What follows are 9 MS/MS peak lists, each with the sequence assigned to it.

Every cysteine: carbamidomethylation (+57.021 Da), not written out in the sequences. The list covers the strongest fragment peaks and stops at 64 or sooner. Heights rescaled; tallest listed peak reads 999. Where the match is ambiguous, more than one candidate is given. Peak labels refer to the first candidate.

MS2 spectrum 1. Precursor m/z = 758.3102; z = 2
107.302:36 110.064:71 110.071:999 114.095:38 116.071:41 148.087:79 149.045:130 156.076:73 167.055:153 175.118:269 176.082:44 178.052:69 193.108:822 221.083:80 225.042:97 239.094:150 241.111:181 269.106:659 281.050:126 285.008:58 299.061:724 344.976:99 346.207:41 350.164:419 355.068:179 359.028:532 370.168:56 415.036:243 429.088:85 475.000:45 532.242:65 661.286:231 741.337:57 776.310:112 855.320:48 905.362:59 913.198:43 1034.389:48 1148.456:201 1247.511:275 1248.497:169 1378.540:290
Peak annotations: 175.118 = y1 +R | 532.242 = y4 +NQD | 661.286 = y5 +E | 776.310 = y6 +D | 905.362 = y7 +E | 1034.389 = y8 +E | 1148.456 = y9 +N | 1247.511 = y10 +V | 1378.540 = y11 +M | 269.106 = b2 +HM | 855.320 = b7 | 350.164 = b3-H2O | 241.111 = a2 | 110.071 = imm. H
Top hit: HMVNEEDENQDR (prob. 99%)

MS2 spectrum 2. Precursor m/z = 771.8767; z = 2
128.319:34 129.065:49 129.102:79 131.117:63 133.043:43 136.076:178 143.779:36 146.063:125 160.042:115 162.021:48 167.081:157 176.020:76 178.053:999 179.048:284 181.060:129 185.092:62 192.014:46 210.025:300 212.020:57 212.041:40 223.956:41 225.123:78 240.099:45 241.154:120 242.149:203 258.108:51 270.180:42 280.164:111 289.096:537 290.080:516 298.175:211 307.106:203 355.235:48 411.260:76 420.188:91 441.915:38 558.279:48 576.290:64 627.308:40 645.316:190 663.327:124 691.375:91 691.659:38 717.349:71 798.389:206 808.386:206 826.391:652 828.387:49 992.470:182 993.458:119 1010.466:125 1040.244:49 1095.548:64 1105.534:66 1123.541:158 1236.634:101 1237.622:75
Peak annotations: 663.327 = y5 | 826.391 = y6 +Y | 258.108 = b2 +QE | 717.349 = b6 | 129.102 = y1-H2O | 240.099 = b2-H2O | 136.076 = imm. Y
Top hit: QEKMSIYQAMWK (prob. 90%)

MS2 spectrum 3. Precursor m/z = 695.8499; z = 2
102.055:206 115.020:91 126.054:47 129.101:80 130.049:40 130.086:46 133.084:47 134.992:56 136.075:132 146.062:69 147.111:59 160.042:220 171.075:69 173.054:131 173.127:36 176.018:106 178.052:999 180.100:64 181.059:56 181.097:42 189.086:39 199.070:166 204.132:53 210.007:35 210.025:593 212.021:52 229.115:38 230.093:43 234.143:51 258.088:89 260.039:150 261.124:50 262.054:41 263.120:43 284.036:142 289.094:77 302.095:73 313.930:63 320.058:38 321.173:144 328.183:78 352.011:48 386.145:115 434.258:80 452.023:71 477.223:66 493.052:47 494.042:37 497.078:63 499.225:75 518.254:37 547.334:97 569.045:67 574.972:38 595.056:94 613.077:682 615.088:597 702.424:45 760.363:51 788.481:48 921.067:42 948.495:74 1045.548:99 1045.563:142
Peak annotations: 147.111 = y1 +K | 234.143 = y2 +S | 321.173 = y3 +S | 434.258 = y4 +L | 547.334 = y5 +L | 788.481 = y7 +QL | 948.495 = y8 +C | 1045.563 = y9 +P | 129.101 = y1-H2O | 130.086 = y1-NH3 | 199.070 = b2-H2O | 102.055 = a1 | 189.086 = a2
Top hit: ESEPCQLLLSSK (prob. 90%)

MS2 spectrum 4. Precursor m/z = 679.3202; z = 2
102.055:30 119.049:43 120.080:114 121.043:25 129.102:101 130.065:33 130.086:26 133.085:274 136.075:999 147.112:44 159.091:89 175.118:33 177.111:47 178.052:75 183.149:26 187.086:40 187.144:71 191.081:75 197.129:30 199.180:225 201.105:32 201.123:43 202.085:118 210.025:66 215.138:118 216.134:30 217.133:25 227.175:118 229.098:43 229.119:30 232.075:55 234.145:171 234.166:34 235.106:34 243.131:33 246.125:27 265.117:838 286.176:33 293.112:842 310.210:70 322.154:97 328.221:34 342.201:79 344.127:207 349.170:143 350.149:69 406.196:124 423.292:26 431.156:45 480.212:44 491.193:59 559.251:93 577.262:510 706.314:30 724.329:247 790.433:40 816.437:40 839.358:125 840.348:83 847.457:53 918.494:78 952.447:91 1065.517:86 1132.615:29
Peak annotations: 147.112 = y1 +K | 234.145 = y2 +S | 349.170 = y3 +D | 480.212 = y4 +M | 577.262 = y5 +P | 724.329 = y6 +F | 839.358 = y7 +D | 952.447 = y8 +L | 1065.517 = y9 +L | 293.112 = b2 +YE | 406.196 = b3 +L | 129.102 = y1-H2O | 130.086 = y1-NH3 | 216.134 = y2-H2O | 559.251 = y5-H2O | 706.314 = y6-H2O | 265.117 = a2 | 199.180 = int(LL-CO) | 201.105 = int(PM-CO) | 201.123 = int(LD-CO) | 215.138 = int(EL-CO) | 227.175 = int(LL) | 229.098 = int(PM) | 229.119 = int(LD) | 243.131 = int(EL) | 342.201 = int(LLD) | 344.127 = int(PMD) | 431.156 = int(PMDS) | 491.193 = int(DFPM) | 102.055 = imm. E | 120.080 = imm. F | 136.075 = imm. Y
Top hit: YELLDFPMDSK (prob. 99%)

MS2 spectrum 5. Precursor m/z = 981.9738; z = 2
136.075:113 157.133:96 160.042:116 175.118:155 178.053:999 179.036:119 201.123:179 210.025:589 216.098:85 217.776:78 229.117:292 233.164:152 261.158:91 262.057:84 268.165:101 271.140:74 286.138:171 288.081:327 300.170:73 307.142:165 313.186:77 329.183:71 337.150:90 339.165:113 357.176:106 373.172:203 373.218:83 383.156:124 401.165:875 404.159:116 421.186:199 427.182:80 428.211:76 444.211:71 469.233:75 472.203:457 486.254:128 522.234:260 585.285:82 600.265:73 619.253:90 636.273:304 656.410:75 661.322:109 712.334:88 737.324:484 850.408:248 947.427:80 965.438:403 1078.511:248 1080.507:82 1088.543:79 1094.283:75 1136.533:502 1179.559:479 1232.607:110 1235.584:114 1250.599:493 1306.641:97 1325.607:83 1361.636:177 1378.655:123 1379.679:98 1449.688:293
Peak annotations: 307.142 = y2 +CK | 421.186 = y3 +N | 522.234 = y4 +T | 636.273 = y5 +N | 737.324 = y6 +T | 850.408 = y7 +I | 965.438 = y8 +D | 1078.511 = y9 +L | 1179.559 = y10 +T | 1250.599 = y11 +A | 1378.655 = y12 +Q | 1449.688 = y13 +A | 229.117 = b2 +ID | 286.138 = b3 +G | 401.165 = b4 +D | 585.285 = b6 +IA | 404.159 = y3-NH3 | 619.253 = y5-NH3 | 947.427 = y8-H2O | 1361.636 = y12-NH3 | 383.156 = b4-H2O | 201.123 = a2 | 373.172 = a4 | 216.098 = int(TN) | 271.140 = int(AQA) | 288.081 = int(DGD) | 313.186 = int(IAQ) | 329.183 = int(ITN) | 357.176 = int(GDIA) | 428.211 = int(DIAQ)
Top hit: IDGDIAQATLDITNTNCK (prob. 99%)

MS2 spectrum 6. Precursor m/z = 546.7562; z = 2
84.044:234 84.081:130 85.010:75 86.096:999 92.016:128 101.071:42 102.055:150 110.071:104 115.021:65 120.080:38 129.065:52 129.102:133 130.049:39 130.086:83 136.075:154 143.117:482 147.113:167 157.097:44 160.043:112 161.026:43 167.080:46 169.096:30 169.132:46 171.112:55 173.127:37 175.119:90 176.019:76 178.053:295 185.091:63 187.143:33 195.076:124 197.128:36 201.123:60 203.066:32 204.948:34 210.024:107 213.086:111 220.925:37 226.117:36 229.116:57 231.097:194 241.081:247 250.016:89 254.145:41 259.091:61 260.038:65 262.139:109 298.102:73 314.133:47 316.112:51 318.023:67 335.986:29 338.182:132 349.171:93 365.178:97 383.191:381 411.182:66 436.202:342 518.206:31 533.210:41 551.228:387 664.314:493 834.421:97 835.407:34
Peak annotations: 147.113 = y1 +K | 262.139 = y2 +D | 349.171 = y3 +S | 436.202 = y4 +S | 551.228 = y5 +D | 664.314 = y6 +I | 834.421 = y8 +GI | 259.091 = b2 +EE | 316.112 = b3 +G | 129.102 = y1-H2O | 130.086 = y1-NH3 | 241.081 = b2-H2O | 298.102 = b3-H2O | 411.182 = b4-H2O | 102.055 = a1 | 231.097 = a2 | 143.117 = int(GI-CO) | 171.112 = int(GI) | 201.123 = int(ID-CO) | 203.066 = int(DS) | 229.116 = int(ID) | 84.044 = imm. E-H2O | 84.081 = imm. K-NH3 | 86.096 = imm. L/I
Top hit: EEGIIDSSDK (prob. 99%)

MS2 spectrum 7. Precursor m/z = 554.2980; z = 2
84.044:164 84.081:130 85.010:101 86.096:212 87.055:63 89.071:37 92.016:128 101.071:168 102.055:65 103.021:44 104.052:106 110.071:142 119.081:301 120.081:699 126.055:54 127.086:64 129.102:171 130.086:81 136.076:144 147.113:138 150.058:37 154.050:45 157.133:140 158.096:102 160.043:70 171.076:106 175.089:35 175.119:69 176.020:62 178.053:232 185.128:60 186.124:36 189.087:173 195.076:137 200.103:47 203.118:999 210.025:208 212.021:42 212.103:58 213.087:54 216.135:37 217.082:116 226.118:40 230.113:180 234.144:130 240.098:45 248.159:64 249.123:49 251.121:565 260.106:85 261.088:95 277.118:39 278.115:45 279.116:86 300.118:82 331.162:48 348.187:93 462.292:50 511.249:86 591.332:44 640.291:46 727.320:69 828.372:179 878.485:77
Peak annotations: 147.113 = y1 +K | 248.159 = y2 +T | 462.292 = y4 +TL | 591.332 = y5 +E | 878.485 = y8 +STV | 230.113 = b2 +TQ | 129.102 = y1-H2O | 130.086 = y1-NH3 | 212.103 = b2-H2O | 213.087 = b2-NH3 | 300.118 = b3-NH3 | 84.044 = imm. E-H2O | 84.081 = imm. K-NH3 | 86.096 = imm. L/I | 101.071 = imm. Q | 102.055 = imm. E
Top hit: TQSTVETLTK (prob. 90%)

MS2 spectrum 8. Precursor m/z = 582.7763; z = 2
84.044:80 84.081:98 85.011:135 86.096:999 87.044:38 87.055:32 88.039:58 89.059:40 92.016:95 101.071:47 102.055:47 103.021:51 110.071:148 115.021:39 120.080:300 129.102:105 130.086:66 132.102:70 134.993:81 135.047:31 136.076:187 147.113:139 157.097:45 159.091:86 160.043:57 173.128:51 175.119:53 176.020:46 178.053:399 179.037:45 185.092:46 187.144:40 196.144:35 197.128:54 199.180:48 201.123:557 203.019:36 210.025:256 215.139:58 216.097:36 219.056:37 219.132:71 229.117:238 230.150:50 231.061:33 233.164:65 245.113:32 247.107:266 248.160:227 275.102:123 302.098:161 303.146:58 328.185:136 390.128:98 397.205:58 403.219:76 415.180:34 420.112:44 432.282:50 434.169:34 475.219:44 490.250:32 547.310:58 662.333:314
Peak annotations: 147.113 = y1 +K | 248.160 = y2 +T | 432.282 = y4 +AI | 547.310 = y5 +D | 662.333 = y6 +D | 275.102 = b2 +(pyro)-QY | 390.128 = b3 +D | 129.102 = y1-H2O | 130.086 = y1-NH3 | 230.150 = y2-H2O | 84.044 = a1 | 247.107 = a2 | 302.098 = int(DDA) | 415.180 = int(IDDA) | 84.081 = imm. K-NH3 | 86.096 = imm. L/I | 88.039 = imm. D | 101.071 = imm. Q | 136.076 = imm. Y
Top hit: (pyro)-QYDIDDAITK (prob. 99%)

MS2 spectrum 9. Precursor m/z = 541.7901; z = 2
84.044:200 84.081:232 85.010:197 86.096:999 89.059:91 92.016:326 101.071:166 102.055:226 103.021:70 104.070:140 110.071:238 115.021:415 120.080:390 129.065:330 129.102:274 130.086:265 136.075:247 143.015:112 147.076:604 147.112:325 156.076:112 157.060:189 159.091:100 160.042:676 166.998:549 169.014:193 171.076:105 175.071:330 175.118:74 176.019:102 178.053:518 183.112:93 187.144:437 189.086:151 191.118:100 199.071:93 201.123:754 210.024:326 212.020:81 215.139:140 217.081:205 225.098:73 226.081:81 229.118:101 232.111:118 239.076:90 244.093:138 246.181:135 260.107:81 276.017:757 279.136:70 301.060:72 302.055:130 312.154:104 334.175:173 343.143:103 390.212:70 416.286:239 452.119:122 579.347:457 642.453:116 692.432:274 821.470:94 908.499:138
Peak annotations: 147.112 = y1 +K | 246.181 = y2 +V | 416.286 = y4 +GL | 579.347 = y5 +Y | 692.432 = y6 +I | 821.470 = y7 +E | 908.499 = y8 +S | 175.071 = b2 +SS | 129.102 = y1-H2O | 130.086 = y1-NH3 | 157.060 = b2-H2O | 244.093 = b3-H2O | 147.076 = a2 | 334.175 = int(IYG) | 84.044 = imm. E-H2O | 84.081 = imm. K-NH3 | 86.096 = imm. L/I | 102.055 = imm. E | 136.075 = imm. Y
Top hit: SSSEIYGLVK (prob. 99%)

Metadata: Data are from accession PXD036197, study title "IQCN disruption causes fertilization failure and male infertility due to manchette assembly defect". Sample: Mus musculus. The proteins were cleaved with trypsin. Acquisition instrument: Q Exactive HF. The peak lists were processed by MaxQuant, which moves fragments of known charge to their 1+ m/z.